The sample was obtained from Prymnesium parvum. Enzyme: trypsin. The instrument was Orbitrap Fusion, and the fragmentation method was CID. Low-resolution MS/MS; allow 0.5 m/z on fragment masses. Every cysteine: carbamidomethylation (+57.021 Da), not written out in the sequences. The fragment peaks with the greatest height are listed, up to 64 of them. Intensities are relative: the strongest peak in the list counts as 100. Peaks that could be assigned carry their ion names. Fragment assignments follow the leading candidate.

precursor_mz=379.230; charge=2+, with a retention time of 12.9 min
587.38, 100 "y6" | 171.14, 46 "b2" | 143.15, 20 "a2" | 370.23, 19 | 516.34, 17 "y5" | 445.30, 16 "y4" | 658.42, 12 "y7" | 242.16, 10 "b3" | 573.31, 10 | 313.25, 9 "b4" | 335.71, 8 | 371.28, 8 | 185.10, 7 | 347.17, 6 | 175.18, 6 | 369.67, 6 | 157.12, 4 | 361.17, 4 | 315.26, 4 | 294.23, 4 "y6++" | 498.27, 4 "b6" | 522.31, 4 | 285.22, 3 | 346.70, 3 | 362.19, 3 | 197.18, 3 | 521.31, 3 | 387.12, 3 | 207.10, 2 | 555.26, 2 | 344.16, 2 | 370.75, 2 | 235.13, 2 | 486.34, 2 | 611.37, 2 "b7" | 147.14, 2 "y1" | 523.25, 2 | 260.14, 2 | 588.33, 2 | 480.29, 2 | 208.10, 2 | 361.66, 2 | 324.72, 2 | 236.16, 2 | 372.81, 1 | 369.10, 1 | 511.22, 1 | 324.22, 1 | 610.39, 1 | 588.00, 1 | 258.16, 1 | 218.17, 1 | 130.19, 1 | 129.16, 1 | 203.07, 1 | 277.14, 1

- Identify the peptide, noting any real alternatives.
  VAAAGQIK
Assignment confidence: confident, 99%